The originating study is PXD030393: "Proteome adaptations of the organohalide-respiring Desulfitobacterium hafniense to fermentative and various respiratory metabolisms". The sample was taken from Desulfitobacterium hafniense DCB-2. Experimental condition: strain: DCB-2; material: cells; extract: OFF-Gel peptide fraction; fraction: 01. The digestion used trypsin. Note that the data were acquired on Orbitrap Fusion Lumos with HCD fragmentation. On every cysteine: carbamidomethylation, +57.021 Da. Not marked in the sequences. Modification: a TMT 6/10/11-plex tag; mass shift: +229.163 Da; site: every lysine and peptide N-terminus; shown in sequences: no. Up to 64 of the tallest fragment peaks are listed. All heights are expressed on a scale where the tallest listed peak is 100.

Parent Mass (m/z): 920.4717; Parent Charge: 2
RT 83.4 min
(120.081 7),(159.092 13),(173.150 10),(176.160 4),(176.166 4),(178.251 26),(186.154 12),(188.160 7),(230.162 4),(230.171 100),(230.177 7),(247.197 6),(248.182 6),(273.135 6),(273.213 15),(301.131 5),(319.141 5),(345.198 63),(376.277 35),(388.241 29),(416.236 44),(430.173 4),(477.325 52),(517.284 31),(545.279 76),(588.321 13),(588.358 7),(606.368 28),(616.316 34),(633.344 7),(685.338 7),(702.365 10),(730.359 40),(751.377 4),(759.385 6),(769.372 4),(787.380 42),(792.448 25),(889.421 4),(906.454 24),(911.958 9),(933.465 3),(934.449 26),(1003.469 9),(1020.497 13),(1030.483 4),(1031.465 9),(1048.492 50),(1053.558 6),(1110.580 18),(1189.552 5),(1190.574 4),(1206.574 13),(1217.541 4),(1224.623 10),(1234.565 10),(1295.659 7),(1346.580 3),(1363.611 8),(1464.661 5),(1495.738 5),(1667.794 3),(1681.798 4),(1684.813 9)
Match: DAQ(deam)ANGFNWETK
Estimated confidence: very high
Also possible: none close
Molecular formula: C76[13C]8H124N18[15N]2O26 | Calculated monoisotopic mass: 1838.9205 Da | Error: +4.5 ppm | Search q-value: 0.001 | From protein: Peptidoglycan-binding LysM (Dhaf_2242, B8FSR2) | Position in protein: 210-221 | Precursor neutral mass: 1838.929 Da | Order not fixed by the main ion series: none
Annotation:
120.081  immonium F
159.092  immonium W
230.171  whole tag
273.135  NW-CO internal
301.131  NW internal
319.141  NGF internal
345.198  b1
376.277  y1
388.241  a2
416.236  b2
430.173  NWE internal
477.325  y2
517.284  a3
545.279  b3
588.321  a4
588.358  y3-H2O
606.368  y3
616.316  b4
702.365  a5
730.359  b5
759.385  a6
769.372  b6-H2O
787.380  b6
792.448  y4
906.454  a7
911.958  prec-NH3++
934.449  b7
1020.497  a8
1030.483  b8-H2O
1031.465  b8-NH3
1048.492  b8
1053.558  y6
1110.580  y7
1206.574  a9
1217.541  b9-NH3
1224.623  y8
1234.565  b9
1295.659  y9
1346.580  b10-NH3
1363.611  b10
1464.661  b11
1495.738  y11